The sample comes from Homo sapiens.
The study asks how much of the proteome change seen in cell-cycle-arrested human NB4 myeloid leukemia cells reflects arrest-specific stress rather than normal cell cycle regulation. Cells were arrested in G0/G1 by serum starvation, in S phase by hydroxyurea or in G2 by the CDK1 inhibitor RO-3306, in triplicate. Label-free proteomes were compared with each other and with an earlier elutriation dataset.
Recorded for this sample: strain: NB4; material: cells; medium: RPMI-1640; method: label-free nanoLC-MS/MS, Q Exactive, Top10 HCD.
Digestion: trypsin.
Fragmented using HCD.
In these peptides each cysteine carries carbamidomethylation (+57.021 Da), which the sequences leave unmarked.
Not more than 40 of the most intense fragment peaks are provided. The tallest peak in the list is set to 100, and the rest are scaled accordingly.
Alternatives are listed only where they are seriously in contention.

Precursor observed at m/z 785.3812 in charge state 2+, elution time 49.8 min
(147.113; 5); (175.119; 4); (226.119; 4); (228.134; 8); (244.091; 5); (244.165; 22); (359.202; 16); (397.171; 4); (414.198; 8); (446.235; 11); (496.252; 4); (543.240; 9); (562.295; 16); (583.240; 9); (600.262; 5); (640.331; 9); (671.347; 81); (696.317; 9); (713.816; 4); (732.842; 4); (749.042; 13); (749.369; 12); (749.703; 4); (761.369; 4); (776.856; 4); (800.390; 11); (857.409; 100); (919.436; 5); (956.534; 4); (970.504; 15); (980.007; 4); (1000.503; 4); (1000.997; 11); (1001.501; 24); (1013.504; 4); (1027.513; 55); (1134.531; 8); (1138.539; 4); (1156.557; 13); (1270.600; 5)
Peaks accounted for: 175.119: y1+ +R | 359.202: y3+ +PS | 446.235: y4+ +S | 671.347: y6+ +PQ | 800.390: y7+ +E | 857.409: y8+ +G | 1027.513: y10+ +GI | 1156.557: y11+ +Q(+0.98) | 1270.600: y12+ +N | 414.198: b4+ | 543.240: b5+ +Q(+0.98) | 600.262: b6+ +G | 1138.539: y11-H2O+ | 397.171: b4-NH3+ | 583.240: b6-NH3+ | 696.317: b7-NH3+ | 226.119: int. PQ | 228.134: int. LN | 244.091: int. NQ(+0.98)
Rank 1: ADLNQ(+0.98)GIGEPQSPSR
Confidence in the match: 99%
Mods: deamidation on Q5; Chemical formula: C64H104N20O26; Theoretical neutral mass: 1568.7431 Da; Error: +3.0 ppm; Intensity explained: 67%; Cleavages seen: 10 of 14; Protein match: EF-hand domain-containing protein D2 (EFHD2, Q96C19); Position in protein: 63-77; Precursor neutral mass: 1568.748 Da; Residues the ladder does not order: A1-L3, P10-Q11, P13-S14